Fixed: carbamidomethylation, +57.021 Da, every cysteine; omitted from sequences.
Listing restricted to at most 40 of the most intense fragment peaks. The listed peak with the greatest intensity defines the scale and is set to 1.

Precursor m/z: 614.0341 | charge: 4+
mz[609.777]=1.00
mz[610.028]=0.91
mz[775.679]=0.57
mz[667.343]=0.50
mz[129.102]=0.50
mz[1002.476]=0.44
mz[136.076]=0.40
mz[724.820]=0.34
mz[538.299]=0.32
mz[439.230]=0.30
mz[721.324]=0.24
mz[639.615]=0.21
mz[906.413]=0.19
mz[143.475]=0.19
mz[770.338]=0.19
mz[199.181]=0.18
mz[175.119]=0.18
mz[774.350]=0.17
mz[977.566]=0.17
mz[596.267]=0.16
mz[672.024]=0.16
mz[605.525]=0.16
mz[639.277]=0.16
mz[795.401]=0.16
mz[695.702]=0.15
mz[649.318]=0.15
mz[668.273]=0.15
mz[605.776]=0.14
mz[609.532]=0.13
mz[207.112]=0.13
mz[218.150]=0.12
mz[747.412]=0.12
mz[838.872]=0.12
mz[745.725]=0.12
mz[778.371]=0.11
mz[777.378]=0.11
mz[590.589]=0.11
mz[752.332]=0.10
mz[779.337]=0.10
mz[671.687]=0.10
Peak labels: 609.777 -> precursor-NH3++++ | 610.028 -> precursor-NH3++++ 13C | 667.343 -> y5 | 136.076 -> Y immonium | 724.820 -> y12++ | 538.299 -> y4 | 439.230 -> y3 | 906.413 -> b7 | 770.338 -> b13-H2O++ | 175.119 -> y1 | 774.350 -> y13++ | 795.401 -> y6 | 649.318 -> b5 | 668.273 -> y11++ | 609.532 -> precursor-H2O++++ | 838.872 -> y14++ | 778.371 -> y6-NH3 | 777.378 -> b6 | 779.337 -> b13++
Candidates:
1. KYELDQEVIEASNTQEVTYR and a calcium ion in place of two protons (+37.947 Da), position not fixed by the fragments, probability 90%
Taxon: Caenorhabditis elegans
Measured neutral mass: 2452.107 Da

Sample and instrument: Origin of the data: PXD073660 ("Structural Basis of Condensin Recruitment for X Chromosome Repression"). organism=Caenorhabditis elegans. Conditions of this sample: treatment: BS3 cross-linking; dose: 0.5 mM BS3; extract: in-gel trypsin digest of cross-linked bands. The protease used was trypsin. Spectra were acquired on Orbitrap Ascend.